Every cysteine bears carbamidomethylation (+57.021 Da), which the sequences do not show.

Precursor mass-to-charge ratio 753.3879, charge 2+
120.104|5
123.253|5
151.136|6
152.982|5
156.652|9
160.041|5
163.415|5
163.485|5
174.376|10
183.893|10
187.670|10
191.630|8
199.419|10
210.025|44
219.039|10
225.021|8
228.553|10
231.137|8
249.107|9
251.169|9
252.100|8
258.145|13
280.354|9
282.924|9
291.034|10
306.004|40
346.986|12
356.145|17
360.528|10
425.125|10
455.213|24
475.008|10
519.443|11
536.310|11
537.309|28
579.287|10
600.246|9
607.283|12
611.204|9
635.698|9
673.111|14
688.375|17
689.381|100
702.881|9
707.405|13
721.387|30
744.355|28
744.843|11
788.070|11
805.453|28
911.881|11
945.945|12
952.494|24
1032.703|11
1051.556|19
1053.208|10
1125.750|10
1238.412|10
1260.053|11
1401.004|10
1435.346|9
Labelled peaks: 805.45 y6; 952.49 y7; 1051.56 y8; 356.15 b3; 455.21 b4; 721.39 parent-CH4SO++
Assignment: PEEVVM[+15.9949]PYELRK (90%)
Chemical formula: C67H108N16O21S
Bond coverage: 4 of 11
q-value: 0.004
Observed mass: 1504.761 Da
Residues the ladder does not order: P1-E3, P7-K12

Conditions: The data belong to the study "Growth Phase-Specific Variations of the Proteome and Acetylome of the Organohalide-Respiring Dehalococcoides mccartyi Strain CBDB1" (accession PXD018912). Taxon: Dehalococcoides mccartyi CBDB1. Urea lysis with freeze/thaw and sonication, DTT/IAA, trypsin digestion, C18 desalting; acetyl-lysine peptides enriched with PTMScan antibody beads; nanoLC C18 100 min gradient, Orbitrap Fusion or Q Exactive HF, HCD data-dependent acquisition. The sample was digested using trypsin.